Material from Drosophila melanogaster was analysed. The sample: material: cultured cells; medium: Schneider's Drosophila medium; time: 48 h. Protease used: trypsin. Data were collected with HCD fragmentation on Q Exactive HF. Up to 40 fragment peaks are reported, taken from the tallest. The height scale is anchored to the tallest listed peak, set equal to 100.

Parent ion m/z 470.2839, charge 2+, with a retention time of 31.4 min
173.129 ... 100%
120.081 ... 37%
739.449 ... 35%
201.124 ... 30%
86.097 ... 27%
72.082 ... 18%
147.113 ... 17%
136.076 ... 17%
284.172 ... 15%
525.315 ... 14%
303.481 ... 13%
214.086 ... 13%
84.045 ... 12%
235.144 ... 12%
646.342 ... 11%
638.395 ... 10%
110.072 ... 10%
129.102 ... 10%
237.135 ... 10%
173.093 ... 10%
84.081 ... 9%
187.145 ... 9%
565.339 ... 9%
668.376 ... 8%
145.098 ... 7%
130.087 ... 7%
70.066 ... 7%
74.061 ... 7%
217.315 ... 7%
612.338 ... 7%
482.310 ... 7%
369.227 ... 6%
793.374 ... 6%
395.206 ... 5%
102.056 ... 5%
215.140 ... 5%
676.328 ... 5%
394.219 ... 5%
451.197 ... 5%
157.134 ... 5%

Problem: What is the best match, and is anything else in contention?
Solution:
1. SITLLQHK (very high)

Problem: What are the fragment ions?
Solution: a2 (173.129), y6 (739.449), b2 (201.124), L/I immonium (86.097), y1 (147.113), y2 (284.172), y4 (525.315), Q-NH3 immonium (84.045), y5 (638.395), H immonium (110.072), y1-H2O (129.102), K-NH3 immonium (84.081), internal IT-CO (187.145), y1-NH3 (130.087), T immonium (74.061), y3-NH3 (395.206), internal IT (215.140), y3-H2O (394.219)

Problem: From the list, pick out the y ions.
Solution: y1, y2, y4, y5 and y6.